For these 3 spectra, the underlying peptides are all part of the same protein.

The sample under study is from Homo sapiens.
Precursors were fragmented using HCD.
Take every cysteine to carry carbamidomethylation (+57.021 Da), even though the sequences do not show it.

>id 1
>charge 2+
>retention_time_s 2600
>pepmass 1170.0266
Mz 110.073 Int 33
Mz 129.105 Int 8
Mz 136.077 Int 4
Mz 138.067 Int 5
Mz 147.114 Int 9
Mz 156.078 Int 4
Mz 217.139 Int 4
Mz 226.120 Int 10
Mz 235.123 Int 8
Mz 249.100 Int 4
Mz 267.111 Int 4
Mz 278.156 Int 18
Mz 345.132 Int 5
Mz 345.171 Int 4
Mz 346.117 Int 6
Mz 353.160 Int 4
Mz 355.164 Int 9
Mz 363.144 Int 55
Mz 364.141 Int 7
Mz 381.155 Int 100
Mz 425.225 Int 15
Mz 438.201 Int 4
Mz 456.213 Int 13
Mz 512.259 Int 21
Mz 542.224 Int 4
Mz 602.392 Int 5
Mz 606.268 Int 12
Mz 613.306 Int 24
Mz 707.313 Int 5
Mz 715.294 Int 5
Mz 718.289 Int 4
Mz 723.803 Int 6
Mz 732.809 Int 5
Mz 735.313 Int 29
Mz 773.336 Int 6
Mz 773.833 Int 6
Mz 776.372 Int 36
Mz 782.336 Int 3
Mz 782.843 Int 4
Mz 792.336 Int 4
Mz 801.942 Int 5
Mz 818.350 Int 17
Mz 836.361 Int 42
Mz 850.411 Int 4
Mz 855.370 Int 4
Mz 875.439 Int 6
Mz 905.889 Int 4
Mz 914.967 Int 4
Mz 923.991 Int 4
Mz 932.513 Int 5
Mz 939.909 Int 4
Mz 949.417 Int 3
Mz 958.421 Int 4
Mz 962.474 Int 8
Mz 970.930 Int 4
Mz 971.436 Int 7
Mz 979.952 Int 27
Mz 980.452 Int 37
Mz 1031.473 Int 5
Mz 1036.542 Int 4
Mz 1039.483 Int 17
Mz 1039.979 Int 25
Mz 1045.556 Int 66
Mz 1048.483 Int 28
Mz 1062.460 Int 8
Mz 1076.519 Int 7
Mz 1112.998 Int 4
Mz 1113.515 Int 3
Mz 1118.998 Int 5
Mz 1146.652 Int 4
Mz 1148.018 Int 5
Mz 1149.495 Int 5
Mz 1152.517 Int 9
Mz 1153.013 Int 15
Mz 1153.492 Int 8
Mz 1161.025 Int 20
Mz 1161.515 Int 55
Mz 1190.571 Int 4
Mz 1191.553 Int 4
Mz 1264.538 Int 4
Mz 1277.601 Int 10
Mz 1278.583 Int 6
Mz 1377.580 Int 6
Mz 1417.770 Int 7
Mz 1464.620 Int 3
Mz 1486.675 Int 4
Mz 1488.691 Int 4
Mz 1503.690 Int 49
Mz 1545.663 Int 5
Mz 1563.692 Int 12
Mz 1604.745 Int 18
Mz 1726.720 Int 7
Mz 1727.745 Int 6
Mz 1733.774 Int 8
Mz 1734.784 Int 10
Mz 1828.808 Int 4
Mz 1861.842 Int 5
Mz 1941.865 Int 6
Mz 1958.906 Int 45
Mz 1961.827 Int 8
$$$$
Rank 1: NEHPQETPESNNSVYTSFMK (99%)
Assigned peaks: 147.114 = y1 | 278.156 = y2 | 425.225 = y3 | 512.259 = y4 | 613.306 = y5 | 776.372 = y6 | 875.439 = y7 | 962.474 = y8 | 1076.519 = y9 | 1190.571 = y10 | 1277.601 = y11 | 1503.690 = y13 | 1604.745 = y14 | 1733.774 = y15 | 1861.842 = y16 | 1958.906 = y17 | 979.952 = y17++ | 1048.483 = y18++ | 1112.998 = y19++ | 381.155 = b3 | 606.268 = b5 | 735.313 = b6 | 836.361 = b7 | 1062.460 = b9 | 1149.495 = b10 | 1377.580 = b12 | 1464.620 = b13 | 732.809 = b13++ | 1563.692 = b14 | 129.105 = y1-H2O | 1486.675 = y13-NH3 | 1941.865 = y17-NH3 | 971.436 = y17-NH3++ | 1039.483 = y18-H2O++ | 1039.979 = y18-NH3++ | 363.144 = b3-H2O | 718.289 = b6-NH3 | 818.350 = b7-H2O | 723.803 = b13-H2O++ | 1545.663 = b14-H2O | 773.336 = b14-H2O++ | 773.833 = b14-NH3++ | 855.370 = b15-NH3++ | 905.889 = b16-NH3++ | 353.160 = a3 | 707.313 = a6 | 1161.025 = prec-H2O++ | 1161.515 = prec-NH3++ | 226.120 = internal PQ | 235.123 = internal HP | 249.100 = internal EH-H2O | 267.111 = internal EH | 355.164 = internal PQE | 456.213 = internal PQET | 542.224 = internal PESNN | 110.073 = Imm-H | 136.077 = Imm-Y | 980.452 = y17++ isotope | 1734.784 = y15 isotope

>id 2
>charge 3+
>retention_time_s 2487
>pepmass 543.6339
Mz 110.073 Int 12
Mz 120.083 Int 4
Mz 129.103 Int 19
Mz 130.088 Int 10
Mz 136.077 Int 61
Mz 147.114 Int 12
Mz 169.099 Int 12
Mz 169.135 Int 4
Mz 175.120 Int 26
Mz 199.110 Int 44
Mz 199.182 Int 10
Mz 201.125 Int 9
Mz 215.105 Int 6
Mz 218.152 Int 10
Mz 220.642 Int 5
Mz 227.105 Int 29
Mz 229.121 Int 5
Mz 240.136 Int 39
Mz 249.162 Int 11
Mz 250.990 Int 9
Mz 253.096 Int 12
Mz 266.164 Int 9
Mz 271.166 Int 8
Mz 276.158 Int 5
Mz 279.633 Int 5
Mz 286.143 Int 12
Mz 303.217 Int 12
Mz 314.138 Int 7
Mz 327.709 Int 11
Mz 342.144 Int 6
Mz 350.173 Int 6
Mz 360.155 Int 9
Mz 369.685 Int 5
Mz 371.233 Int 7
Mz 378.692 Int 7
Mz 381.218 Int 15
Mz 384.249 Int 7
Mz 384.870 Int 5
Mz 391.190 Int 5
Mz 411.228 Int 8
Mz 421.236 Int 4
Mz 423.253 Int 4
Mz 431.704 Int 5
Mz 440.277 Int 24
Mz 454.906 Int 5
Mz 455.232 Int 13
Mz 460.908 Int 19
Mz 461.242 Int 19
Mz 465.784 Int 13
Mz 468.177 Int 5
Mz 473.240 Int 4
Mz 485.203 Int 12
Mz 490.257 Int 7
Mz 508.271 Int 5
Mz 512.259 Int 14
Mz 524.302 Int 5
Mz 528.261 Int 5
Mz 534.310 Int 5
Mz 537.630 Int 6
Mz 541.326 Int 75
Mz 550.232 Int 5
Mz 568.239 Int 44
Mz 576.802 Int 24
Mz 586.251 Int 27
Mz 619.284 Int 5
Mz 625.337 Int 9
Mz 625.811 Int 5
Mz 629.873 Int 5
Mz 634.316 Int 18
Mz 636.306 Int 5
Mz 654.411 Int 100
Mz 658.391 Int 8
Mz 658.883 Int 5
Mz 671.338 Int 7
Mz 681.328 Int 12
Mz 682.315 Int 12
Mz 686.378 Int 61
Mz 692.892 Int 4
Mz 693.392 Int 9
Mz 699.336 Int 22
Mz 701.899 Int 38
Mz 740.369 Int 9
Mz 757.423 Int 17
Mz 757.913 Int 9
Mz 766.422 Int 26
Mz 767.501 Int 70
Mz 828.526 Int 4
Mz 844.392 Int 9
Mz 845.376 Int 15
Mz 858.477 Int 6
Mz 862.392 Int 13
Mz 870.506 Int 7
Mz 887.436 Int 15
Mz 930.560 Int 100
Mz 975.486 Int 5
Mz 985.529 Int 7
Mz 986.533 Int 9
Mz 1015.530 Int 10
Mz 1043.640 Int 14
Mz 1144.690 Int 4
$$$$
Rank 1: PESGNTLYILTHKR (99%)
Assigned peaks: 175.120 = y1 | 303.217 = y2 | 440.277 = y3 | 220.642 = y3++ | 541.326 = y4 | 271.166 = y4++ | 654.411 = y5 | 327.709 = y5++ | 767.501 = y6 | 384.249 = y6++ | 930.560 = y7 | 465.784 = y7++ | 1043.640 = y8 | 1144.690 = y9 | 629.873 = y10++ | 701.899 = y12++ | 766.422 = y13++ | 227.105 = b2 | 314.138 = b3 | 485.203 = b5 | 586.251 = b6 | 699.336 = b7 | 975.486 = b9 | 423.253 = y3-NH3 | 524.302 = y4-NH3 | 692.892 = y12-H2O++ | 693.392 = y12-NH3++ | 757.423 = y13-H2O++ | 757.913 = y13-NH3++ | 468.177 = b5-NH3 | 568.239 = b6-H2O | 681.328 = b7-H2O | 682.315 = b7-NH3 | 844.392 = b8-H2O | 845.376 = b8-NH3 | 199.110 = a2 | 286.143 = a3 | 671.338 = a7 | 537.630 = prec-H2O+++ | 266.164 = internal HK | 360.155 = internal SGNT | 110.073 = Imm-H | 136.077 = Imm-Y

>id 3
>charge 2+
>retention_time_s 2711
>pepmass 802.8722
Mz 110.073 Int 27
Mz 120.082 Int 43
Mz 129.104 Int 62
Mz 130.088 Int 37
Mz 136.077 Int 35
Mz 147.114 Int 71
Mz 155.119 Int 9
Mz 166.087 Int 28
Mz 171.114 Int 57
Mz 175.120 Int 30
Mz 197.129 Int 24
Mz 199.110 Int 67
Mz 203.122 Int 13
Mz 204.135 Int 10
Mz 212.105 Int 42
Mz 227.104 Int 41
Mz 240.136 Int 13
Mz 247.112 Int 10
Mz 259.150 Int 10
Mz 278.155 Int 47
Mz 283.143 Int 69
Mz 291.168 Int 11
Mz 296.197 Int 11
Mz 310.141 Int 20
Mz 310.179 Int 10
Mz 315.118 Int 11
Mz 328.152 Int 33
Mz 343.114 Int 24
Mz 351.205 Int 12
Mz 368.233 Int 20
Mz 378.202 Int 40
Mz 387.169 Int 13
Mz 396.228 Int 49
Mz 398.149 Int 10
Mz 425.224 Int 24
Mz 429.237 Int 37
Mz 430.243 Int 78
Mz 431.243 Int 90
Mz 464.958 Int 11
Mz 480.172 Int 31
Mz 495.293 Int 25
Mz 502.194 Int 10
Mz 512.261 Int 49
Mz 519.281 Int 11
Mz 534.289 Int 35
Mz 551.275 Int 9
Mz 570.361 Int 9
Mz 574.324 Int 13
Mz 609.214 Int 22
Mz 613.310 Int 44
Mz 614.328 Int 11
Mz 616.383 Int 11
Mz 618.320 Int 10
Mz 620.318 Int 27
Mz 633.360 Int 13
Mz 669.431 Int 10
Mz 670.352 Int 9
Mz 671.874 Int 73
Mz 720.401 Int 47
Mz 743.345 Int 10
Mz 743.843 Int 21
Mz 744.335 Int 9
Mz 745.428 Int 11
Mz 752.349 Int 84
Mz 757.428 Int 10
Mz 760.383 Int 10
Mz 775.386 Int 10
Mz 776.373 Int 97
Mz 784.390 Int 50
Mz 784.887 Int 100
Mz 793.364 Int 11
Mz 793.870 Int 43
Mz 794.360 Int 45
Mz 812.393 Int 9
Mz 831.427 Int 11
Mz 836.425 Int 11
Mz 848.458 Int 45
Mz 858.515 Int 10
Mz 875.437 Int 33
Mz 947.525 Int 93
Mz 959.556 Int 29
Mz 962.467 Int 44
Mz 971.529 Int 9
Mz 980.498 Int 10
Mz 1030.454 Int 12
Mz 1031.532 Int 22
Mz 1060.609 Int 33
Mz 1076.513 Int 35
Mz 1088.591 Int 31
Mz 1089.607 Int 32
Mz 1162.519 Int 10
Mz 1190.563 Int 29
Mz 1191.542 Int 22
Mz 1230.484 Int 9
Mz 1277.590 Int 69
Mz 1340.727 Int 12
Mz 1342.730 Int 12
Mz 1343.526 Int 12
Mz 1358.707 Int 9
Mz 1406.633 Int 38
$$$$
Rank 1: TPESNNSVYTSFMK (99%)
Assigned peaks: 147.114 = y1 | 278.155 = y2 | 425.224 = y3 | 512.261 = y4 | 613.310 = y5 | 776.373 = y6 | 875.437 = y7 | 962.467 = y8 | 1076.513 = y9 | 1190.563 = y10 | 1277.590 = y11 | 1406.633 = y12 | 752.349 = y13++ | 199.110 = b2 | 328.152 = b3 | 129.104 = y1-H2O | 130.088 = y1-NH3 | 743.345 = y13-H2O++ | 743.843 = y13-NH3++ | 310.141 = b3-H2O | 1162.519 = b11-H2O | 171.114 = a2 | 793.870 = prec-H2O++ | 794.360 = prec-NH3++ | 120.082 = Imm-F | 136.077 = Imm-Y

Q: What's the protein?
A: 5'-AMP-activated protein kinase subunit gamma-1 (PRKAG1, P54619).

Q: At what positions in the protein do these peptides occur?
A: NEHPQETPESNNSVYTSFMK (15-34), TPESNNSVYTSFMK (21-34), PESGNTLYILTHKR (158-171).

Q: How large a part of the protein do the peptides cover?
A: 10%, that is 34 of 331 residues.